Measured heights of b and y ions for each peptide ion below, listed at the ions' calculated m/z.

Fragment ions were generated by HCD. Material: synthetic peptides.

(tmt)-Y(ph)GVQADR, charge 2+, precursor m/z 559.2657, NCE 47
<peaks>
	175.119;100 [y(1)]
	290.146;7 [y(2)]
	361.183;9 [y(3)]
	473.200;12 [b(1)]
	489.242;6 [y(4)]
	530.221;29 [b(2)]
	588.310;3 [y(5)]
	629.290;30 [b(3)]
	645.331;9 [y(6)]
	757.348;11 [b(4)]
	828.385;3 [b(5)]
	943.412;4 [b(6)]
</peaks>

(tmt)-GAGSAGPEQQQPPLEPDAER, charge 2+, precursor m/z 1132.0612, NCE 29
<peaks>
	175.119;19 [y(1)]
	287.192;4 [b(1)]
	304.162;1 [y(2)]
	358.229;8 [b(2)]
	375.199;50 [y(3)]
	415.250;6 [b(3)]
	490.226;2 [y(4)]
	502.282;13 [b(4)]
	573.319;22 [b(5)]
	587.278;66 [y(5)]
	630.341;17 [b(6)]
	716.321;10 [y(6)]
	829.405;3 [y(7)]
	856.436;19 [b(8)]
	926.458;12 [y(8)]
	984.495;15 [b(9)]
	1023.511;100 [y(9)]
	1112.553;26 [b(10)]
	1151.569;10 [y(10)]
	1240.612;95 [b(11)]
	1279.628;8 [y(11)]
	1337.665;5 [b(12)]
	1407.686;11 [y(12)]
	1536.729;1 [y(13)]
	1547.802;7 [b(14)]
	1633.782;9 [y(14)]
	1676.844;24 [b(15)]
	1690.803;13 [y(15)]
	1761.840;6 [y(16)]
	1848.872;3 [y(17)]
	1888.924;10 [b(17)]
	1905.894;4 [y(18)]
	1976.931;1 [y(19)]
</peaks>

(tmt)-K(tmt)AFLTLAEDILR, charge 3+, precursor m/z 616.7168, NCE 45
<peaks>
	175.119;100 [y(1)]
	288.203;15 [y(2)]
	294.218;28 [b(1)++]
	329.736;45 [b(2)++]
	401.287;92 [y(3)]
	403.270;72 [b(3)++]
	459.812;57 [b(4)++]
	510.336;78 [b(5)++]
	516.314;25 [y(4)]
	566.878;38 [b(6)++]
	587.428;14 [b(1)]
	602.397;24 [b(7)++]
	645.357;11 [y(5)]
	658.465;10 [b(2)]
	666.918;7 [b(8)++]
	716.394;22 [y(6)]
	724.432;30 [b(9)++]
	805.534;11 [b(3)]
	829.478;13 [y(7)]
	918.618;4 [b(4)]
	930.525;17 [y(8)]
	1019.665;4 [b(5)]
	1043.609;8 [y(9)]
	1190.678;6 [y(10)]
	1261.715;7 [y(11)]
</peaks>

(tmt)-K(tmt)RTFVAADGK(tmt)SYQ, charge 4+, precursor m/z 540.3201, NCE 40
<peaks>
	147.076;100 [y(1)]
	248.515;1 [b(2)+++]
	282.197;4 [b(3)+++]
	310.140;20 [y(2)]
	331.220;7 [b(4)+++]
	364.243;12 [b(5)+++]
	372.268;6 [b(2)++]
	387.922;17 [b(6)+++]
	411.601;9 [b(7)+++]
	422.792;1 [b(3)++]
	449.943;28 [b(8)+++]
	468.950;13 [b(9)+++]
	496.326;11 [b(4)++]
	545.860;20 [b(5)++]
	581.379;27 [b(6)++]
	588.036;30 [b(10)+++]
	616.898;11 [b(7)++]
	617.047;23 [b(11)+++]
	671.401;2 [b(12)+++]
	674.411;34 [b(8)++]
	702.922;9 [b(9)++]
	811.451;5 [y(5)]
	926.478;2 [y(6)]
	1347.815;1 [b(8)]
</peaks>

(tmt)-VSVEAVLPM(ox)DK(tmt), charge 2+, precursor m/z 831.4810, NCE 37
<peaks>
	329.239;47 [b(1)]
	376.276;89 [y(1)]
	416.271;43 [b(2)]
	474.275;1 [y(6)++]
	491.303;17 [y(2)]
	515.339;25 [b(3)]
	644.382;72 [b(4)]
	715.419;100 [b(5)]
	735.391;25 [y(4)]
	814.487;100 [b(6)]
	848.475;7 [y(5)]
	927.571;63 [b(7)]
	947.543;1 [y(6)]
	1018.580;3 [y(7)]
	1147.623;1 [y(8)]
	1286.686;1 [b(10)]
	1333.724;1 [y(10)]
</peaks>

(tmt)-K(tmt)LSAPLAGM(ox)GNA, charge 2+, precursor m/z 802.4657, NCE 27
<peaks>
	204.098;8 [y(2)]
	261.119;10 [y(3)]
	408.155;11 [y(4)]
	465.176;23 [y(5)]
	534.863;55 [b(6)++]
	536.213;19 [y(6)]
	570.381;83 [b(7)++]
	587.428;22 [b(1)]
	598.892;81 [b(8)++]
	649.297;1 [y(7)]
	672.410;90 [b(9)++]
	700.512;14 [b(2)]
	700.920;46 [b(10)++]
	746.350;47 [y(8)]
	757.942;100 [b(11)++]
	787.544;22 [b(3)]
	817.387;6 [y(9)]
	858.581;70 [b(4)]
	904.419;1 [y(10)]
	955.634;3 [b(5)]
	1017.503;2 [y(11)]
	1068.718;30 [b(6)]
	1139.755;34 [b(7)]
	1196.777;12 [b(8)]
	1343.812;3 [b(9)]
	1400.834;1 [b(10)]
</peaks>